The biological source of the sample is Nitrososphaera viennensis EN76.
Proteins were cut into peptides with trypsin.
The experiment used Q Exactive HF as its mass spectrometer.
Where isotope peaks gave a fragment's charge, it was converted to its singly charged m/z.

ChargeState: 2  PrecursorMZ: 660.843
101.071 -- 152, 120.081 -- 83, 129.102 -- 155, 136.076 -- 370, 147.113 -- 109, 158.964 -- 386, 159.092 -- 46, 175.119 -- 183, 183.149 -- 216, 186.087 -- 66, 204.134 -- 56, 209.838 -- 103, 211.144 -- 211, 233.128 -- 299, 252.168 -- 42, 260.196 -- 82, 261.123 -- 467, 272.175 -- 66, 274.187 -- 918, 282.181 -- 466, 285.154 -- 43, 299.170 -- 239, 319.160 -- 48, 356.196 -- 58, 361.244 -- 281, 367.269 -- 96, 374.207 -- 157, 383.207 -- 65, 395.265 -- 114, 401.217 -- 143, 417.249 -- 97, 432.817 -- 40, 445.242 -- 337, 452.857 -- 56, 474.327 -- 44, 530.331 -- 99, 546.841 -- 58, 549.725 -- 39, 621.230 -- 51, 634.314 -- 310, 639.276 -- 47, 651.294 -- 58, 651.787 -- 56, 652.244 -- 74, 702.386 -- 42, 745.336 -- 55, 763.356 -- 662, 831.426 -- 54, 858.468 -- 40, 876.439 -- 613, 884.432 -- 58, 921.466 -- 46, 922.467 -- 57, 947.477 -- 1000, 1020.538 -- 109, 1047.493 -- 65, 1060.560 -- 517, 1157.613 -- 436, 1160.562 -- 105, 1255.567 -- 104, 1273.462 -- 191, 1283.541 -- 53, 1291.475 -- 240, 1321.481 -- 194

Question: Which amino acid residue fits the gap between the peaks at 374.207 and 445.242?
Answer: gap=71.035; residue=alanine (A); residue mass=71.037

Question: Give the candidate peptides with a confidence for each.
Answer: YPLAIESTGDVR, firm

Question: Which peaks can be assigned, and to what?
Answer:
m/z 136.076: Y immonium
m/z 175.119: y1+
m/z 183.149: internal-PL-CO
m/z 211.144: internal-PL
m/z 233.128: a2+
m/z 261.123: b2+
m/z 274.187: y2+
m/z 282.181: internal-PLA
m/z 356.196: b3-H2O+
m/z 374.207: b3+
m/z 395.265: internal-PLAI
m/z 417.249: a4+
m/z 445.242: b4+
m/z 634.314: y6+
m/z 763.356: y7+
m/z 876.439: y8+
m/z 947.477: y9+
m/z 1047.493: b10+
m/z 1060.560: y10+
m/z 1157.613: y11+

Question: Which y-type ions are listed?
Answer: y1, y2, y6, y7, y8, y9, y10 and y11.

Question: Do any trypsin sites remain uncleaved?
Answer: No missed cleavages.

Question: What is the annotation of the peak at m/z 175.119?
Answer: Peak m/z 175.119 -> y1+: the last residue (R), charge 1+.